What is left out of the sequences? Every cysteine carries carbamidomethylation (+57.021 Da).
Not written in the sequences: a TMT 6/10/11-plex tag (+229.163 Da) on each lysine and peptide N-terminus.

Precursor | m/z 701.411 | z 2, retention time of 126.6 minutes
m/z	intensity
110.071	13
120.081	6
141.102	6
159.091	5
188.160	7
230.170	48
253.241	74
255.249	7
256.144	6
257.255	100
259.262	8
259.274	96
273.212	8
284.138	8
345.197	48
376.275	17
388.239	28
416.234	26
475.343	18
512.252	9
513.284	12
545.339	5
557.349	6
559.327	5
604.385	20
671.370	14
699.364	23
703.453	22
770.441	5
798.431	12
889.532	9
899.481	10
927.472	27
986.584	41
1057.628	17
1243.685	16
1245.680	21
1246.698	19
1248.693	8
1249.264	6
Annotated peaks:
  376.275 y_1 +K
  475.343 y_2 +V
  604.385 y_3 +E
  703.453 y_4 +V
  889.532 y_5 +W
  986.584 y_6 +P
  1057.628 y_7 +A
  345.197 b_1 +D
  416.234 b_2 +A
  513.284 b_3 +P
  699.364 b_4 +W
  798.431 b_5 +V
  927.472 b_6 +E
  388.239 a_2
  671.370 a_4
  770.441 a_5
  899.481 a_6
  512.252 PWVE internal
  159.091 immonium W
  230.170 tag ion
Potential peptides:
* DAPWVEVK [0.99]
Modifications: only the fixed ones
Formula: C60[13C]8H106N12[15N]2O17
Calculated monoisotopic mass: 1400.8069 Da
Matched intensity: 49%
Cleavages seen: 7 of 7
Protein: Sulfatase-modifying factor enzyme-like domain-containing protein (MGAL_10B075288, A0A8B6D9H6)

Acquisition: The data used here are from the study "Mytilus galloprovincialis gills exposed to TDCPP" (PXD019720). Sampled organism(s): Mytilus galloprovincialis. Experimental condition: run type: fraction series; material: gills; mixed conditions: control, solvent control (acetone) and TDCPP 10 µg/L at 7 and 28 days; extract: high pH reversed-phase peptide fraction; fraction: fraction 4. The digestion used trypsin. Mass spectrometer: LTQ Orbitrap Elite.